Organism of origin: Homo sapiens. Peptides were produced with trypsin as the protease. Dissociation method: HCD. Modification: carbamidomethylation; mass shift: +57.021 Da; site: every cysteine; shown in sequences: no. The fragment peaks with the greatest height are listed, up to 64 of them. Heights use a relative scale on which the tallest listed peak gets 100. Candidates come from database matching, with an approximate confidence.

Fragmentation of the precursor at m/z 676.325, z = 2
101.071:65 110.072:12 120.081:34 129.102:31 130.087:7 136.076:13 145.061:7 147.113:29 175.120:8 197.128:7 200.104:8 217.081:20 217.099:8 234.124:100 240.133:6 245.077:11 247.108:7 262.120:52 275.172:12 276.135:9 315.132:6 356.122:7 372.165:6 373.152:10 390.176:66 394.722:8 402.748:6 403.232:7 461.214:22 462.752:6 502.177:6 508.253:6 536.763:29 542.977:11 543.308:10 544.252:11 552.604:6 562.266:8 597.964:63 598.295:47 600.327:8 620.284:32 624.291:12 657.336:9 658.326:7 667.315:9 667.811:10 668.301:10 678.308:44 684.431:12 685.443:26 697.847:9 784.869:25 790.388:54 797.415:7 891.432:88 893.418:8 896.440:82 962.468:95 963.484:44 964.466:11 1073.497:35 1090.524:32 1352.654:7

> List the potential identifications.
NFQATLGGCQQK
Estimated confidence: 99%

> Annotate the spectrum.
147.113 = y1 +K, 275.172 = y2 +Q, 403.232 = y3 +Q, 620.284 = y5 +GC, 790.388 = y7 +LG, 891.432 = y8 +T, 962.468 = y9 +A, 1090.524 = y10 +Q, 262.120 = b2 +NF, 390.176 = b3 +Q, 461.214 = b4 +A, 562.266 = b5 +T, 129.102 = y1-H2O, 130.087 = y1-NH3, 1073.497 = y10-NH3, 536.763 = y10-H2O++, 372.165 = b3-H2O, 373.152 = b3-NH3, 544.252 = b5-H2O, 657.336 = b6-H2O, 658.326 = b6-NH3, 234.124 = a2, 667.315 = precursor-H2O++, 667.811 = precursor-NH3++, 200.104 = QA internal, 276.135 = FQ internal, 101.071 = Imm-Q, 120.081 = Imm-F